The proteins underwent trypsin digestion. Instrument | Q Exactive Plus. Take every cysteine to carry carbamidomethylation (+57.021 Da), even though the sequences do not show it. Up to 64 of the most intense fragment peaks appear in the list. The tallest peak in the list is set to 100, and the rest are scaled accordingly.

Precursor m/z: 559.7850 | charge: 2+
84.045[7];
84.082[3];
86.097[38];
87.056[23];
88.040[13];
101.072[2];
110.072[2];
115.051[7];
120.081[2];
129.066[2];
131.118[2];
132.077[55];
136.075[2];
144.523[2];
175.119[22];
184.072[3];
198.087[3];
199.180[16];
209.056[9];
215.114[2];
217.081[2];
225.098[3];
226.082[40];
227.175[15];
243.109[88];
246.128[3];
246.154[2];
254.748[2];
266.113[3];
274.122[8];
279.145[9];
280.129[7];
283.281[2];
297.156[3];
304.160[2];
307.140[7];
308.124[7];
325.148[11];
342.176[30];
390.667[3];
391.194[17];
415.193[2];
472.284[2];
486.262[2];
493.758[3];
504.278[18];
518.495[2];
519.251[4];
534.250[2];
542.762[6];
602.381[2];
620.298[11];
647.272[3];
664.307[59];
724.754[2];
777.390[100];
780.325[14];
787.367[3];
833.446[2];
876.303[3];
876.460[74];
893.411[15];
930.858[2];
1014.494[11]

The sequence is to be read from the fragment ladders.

The precursor's neutral mass is 1117.555 Da, given m/z 559.7850 and charge 2+.

Here is the y series, read from the C-terminus and starting from water plus a proton (19.018):
y1 175.119: +156.101 = R
y2 304.160: +129.041 = E
y3 391.194: +87.034 = S
y4 504.278: +113.084 = L/I
y5 664.307: +160.029 = C(+57.02)
y6 777.390: +113.083 = L/I
y7 876.460: +99.070 = V
Delta (MH+ - last y): 242.10 = a gap, perhaps N + Q

b series from the N-terminal end, starting value H+ (1.007):
b2 243.109: +242.102 = a gap, perhaps N + Q
b3 342.176: +99.067 = V

That gives (242.102 Da)VLCLSER; these steps do not settle the rest. Any L could be I.

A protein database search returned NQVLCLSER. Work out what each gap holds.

NQ accounts for the 242.102 gap (calc. 242.102).
Total: 1117.555 Da calculated, 1117.555 Da from the precursor.

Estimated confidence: 0.99
Annotation:
  175.119 y(1)
  304.160 y(2)
  391.194 y(3)
  504.278 y(4)
  664.307 y(5)
  777.390 y(6)
  876.460 y(7)
  243.109 b(2)
  342.176 b(3)
  486.262 y(4)-H2O
  493.758 y(8)-H2O 2+
  225.098 b(2)-H2O
  226.082 b(2)-NH3
  325.148 b(3)-NH3
  87.056 a(1)
  215.114 a(2)
  217.081 internal-SE
  246.128 internal-LC-CO
  274.122 internal-LC
  84.045 E-H2O immonium
  86.097 L/I immonium
  101.072 Q immonium
Likely also present: LLLCTGSEAR [z=2] - b(2) 227.175, y(2) 246.154, y(5) 519.251, y(6) 620.298, y(7) 780.325, y(8) 893.411